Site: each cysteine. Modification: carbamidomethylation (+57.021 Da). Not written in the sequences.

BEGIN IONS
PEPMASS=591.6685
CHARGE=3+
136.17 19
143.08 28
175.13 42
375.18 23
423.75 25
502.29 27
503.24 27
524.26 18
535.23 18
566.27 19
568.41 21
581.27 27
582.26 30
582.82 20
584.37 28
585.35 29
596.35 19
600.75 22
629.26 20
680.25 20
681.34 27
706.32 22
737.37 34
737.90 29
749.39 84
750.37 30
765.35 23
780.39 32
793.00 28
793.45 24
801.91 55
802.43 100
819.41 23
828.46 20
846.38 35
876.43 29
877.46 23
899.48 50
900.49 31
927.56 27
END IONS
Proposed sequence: AVELRPNFPPQVHIR
ID confidence: near certain, 99%
Mods: none
Molecular formula: C81H129N25O20
Calculated monoisotopic mass: 1771.9846 Da
Mass error: -0.5 ppm
Share of listed intensity explained: 46%
Bond coverage: 8 of 14
Source protein: TPR repeat (Tery_4723, Q10VN9)
Precursor neutral mass: 1771.984 Da
Ion assignments: 143.08 is a2 | 175.13 is y1 | 375.18 is y6 2+ | 423.75 is y7 2+ | 524.26 is y4 | 535.23 is y13 3+ | 681.34 is y11 2+ | 737.37 is y12 2+ | 749.39 is y6 | 750.37 is y6 M+1 | 780.39 is b7 | 793.00 is y13-H2O 2+ | 802.43 is y13 2+ | 846.38 is y7 | 927.56 is b8

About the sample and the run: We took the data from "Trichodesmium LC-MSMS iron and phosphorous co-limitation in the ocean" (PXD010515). The sample under study is from Trichodesmium erythraeum IMS101. Sample conditions: strain: IMS101. Proteins were digested with trypsin. The instrument in this experiment was Orbitrap Fusion. Fragment tolerance: 0.5 m/z.